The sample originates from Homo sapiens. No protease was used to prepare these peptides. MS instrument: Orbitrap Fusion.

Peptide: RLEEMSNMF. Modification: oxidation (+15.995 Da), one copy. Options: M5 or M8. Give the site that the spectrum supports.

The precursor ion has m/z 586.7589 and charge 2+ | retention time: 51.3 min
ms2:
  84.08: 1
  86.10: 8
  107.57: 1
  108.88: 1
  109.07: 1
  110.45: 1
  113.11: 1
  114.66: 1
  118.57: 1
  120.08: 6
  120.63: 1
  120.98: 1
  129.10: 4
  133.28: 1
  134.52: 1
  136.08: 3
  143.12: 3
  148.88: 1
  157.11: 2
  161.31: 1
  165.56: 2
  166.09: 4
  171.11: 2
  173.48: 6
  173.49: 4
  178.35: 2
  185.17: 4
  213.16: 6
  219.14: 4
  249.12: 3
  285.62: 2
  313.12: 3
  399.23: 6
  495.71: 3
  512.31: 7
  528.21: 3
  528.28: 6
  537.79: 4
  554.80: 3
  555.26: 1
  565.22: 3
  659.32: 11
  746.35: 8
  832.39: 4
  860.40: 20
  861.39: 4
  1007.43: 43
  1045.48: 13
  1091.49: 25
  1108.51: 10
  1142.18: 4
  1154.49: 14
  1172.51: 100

The modification is placed on M8, which gives RLEEMSNM(+15.99)F. b5 at 659.32, b6 at 746.35 and b7 at 860.40 will fit M8 but will not fit M5.

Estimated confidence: high, 99%
Assigned peaks:
* 1172.51 = precursor
* 1007.43 = b8
* 860.40 = b7
* 659.32 = b5
* 746.35 = b6
* 86.10 = Imm-L/I
* 528.28 = b4
* 120.08 = Imm-F
* 166.09 = y1
* 313.12 = y2
* 249.12 = y2-64